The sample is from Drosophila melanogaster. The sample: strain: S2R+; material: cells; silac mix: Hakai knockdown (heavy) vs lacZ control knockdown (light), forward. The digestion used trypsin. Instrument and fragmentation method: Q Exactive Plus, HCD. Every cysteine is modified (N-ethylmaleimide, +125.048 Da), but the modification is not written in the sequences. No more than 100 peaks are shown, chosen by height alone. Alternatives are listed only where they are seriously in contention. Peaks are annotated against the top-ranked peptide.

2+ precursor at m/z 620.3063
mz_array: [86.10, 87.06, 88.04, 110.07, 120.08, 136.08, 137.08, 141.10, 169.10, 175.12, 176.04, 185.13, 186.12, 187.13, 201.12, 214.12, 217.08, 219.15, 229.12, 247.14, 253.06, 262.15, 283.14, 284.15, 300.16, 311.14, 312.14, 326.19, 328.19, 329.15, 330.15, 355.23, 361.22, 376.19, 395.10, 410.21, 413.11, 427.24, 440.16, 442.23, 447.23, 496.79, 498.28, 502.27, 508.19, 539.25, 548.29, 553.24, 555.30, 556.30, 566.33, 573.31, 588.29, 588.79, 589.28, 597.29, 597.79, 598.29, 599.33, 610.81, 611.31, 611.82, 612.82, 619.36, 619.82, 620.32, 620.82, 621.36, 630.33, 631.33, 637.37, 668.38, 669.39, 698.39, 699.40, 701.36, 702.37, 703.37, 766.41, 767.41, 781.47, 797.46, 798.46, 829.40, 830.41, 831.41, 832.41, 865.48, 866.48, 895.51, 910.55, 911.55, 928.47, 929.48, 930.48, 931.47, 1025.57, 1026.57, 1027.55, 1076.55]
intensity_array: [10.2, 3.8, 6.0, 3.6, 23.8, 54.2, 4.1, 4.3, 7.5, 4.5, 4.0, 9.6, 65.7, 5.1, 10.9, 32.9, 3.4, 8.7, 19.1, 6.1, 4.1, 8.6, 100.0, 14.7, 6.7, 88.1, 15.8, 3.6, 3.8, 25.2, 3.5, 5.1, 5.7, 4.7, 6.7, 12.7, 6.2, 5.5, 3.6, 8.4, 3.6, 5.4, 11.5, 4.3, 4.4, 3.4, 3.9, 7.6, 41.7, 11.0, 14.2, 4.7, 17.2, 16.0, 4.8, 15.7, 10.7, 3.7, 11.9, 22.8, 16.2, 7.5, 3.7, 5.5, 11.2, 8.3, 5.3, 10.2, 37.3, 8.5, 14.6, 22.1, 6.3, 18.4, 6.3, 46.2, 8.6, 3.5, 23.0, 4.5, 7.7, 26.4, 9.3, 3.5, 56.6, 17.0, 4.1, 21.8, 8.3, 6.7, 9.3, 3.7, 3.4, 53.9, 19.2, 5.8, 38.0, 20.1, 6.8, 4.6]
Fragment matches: Imm-F 120.08; Imm-Y 136.08; Imm-Y iso1 137.08; y1 185.13; internal VE-CO 201.12; internal FV-CO 219.15; internal VE 229.12; internal FV 247.14; a2 283.14; a2 iso1 284.15; internal VEA 300.16; b2 311.14; b2 iso1 312.14; internal EAGA 329.15; internal EAGA iso1 330.15; y3 355.23; internal FVE 376.19; b3 410.21; y4 502.27; b4 539.25; y6-CH4SO 566.33; y5 573.31; y6 630.33; y6 iso1 631.33; y7-CH4SO 637.37; y7 701.36; y7 iso1 702.37; y7 iso2 703.37; y8-CH4SO 766.41; y8-CH4SO iso1 767.41; y8 830.41; y8 iso1 831.41; y8 iso2 832.41; y9-CH4SO 865.48; y9-CH4SO iso1 866.48; y9 929.48; y9 iso1 930.48; y9 iso2 931.47; y10 1076.55
Call: YFVEAGAM(ox)AVR(+10), almost certain, 99%
Chemical formula: C49[13C]6H84N10[15N]4O16S | Calculated monoisotopic mass: 1238.5993 Da | Matched intensity: 54% | Source protein: T-complex protein 1 subunit alpha (CCT1, P12613) | Precursor neutral mass: 1238.598 Da